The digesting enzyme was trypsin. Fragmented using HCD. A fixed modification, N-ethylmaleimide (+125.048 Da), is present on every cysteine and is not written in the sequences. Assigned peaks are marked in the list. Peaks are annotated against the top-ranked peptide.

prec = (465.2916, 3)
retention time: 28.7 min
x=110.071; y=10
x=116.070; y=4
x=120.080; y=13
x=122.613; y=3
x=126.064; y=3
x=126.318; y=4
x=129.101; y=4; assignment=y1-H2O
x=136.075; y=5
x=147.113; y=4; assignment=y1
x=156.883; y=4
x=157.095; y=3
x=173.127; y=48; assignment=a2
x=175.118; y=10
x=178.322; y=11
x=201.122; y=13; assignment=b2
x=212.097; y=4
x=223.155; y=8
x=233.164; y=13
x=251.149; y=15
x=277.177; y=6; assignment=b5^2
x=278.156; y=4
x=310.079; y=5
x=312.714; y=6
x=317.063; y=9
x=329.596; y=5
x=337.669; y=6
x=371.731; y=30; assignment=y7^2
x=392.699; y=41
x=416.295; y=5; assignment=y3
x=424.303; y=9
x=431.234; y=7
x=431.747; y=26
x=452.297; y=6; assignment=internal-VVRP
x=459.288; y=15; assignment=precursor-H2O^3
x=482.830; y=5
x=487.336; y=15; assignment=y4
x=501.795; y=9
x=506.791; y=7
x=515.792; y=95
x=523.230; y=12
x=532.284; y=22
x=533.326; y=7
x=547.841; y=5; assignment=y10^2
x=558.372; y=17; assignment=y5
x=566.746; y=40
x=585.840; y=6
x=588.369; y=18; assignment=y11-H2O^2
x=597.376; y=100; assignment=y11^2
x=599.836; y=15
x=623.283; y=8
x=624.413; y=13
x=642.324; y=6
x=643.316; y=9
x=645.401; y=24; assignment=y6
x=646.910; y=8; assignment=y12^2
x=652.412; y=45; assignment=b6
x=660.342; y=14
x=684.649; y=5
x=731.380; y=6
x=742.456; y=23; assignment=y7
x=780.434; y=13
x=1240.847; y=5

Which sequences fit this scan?
1) TVVRPVPSAAIRK - 99%